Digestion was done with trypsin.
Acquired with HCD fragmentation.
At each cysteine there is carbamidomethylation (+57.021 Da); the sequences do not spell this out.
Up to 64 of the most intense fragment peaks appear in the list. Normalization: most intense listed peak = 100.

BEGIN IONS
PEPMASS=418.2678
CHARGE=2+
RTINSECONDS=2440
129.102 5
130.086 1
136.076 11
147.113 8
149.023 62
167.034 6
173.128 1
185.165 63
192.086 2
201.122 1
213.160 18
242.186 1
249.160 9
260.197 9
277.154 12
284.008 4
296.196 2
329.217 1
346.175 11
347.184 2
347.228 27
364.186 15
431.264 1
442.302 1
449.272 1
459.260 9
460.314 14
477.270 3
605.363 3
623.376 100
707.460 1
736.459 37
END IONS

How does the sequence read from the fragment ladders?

The precursor m/z of 418.2678 at charge 2+ translates to a neutral mass of 834.521 Da.

y ladder (C-terminus first), start = water + proton (19.018):
y1 147.113: +128.095 = K
y2 260.197: +113.084 = L/I
y3 347.228: +87.031 = S
y4 460.314: +113.086 = L/I
y5 623.376: +163.062 = Y
y6 736.459: +113.083 = L/I
From the last y ion to the whole peptide (MH+): 99.07 = V

The peptide comes out as VLYLSLK, calculated mass 834.521 Da. The mass differences alone cannot distinguish L from I.

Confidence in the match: firm
Peak assignments: 129.102 y1-18; 130.086 y1-17; 136.076 imm. Y; 147.113 y1; 173.128 internal-LS-28; 185.165 a2; 201.122 internal-LS; 213.160 b2; 242.186 y2-18; 249.160 internal-LY-28; 260.197 y2; 277.154 internal-LY; 329.217 y3-18; 346.175 internal-YLS-18; 347.228 y3; 364.186 internal-YLS; 442.302 y4-18; 460.314 y4; 477.270 internal-LYLS; 605.363 y5-18; 623.376 y5; 736.459 y6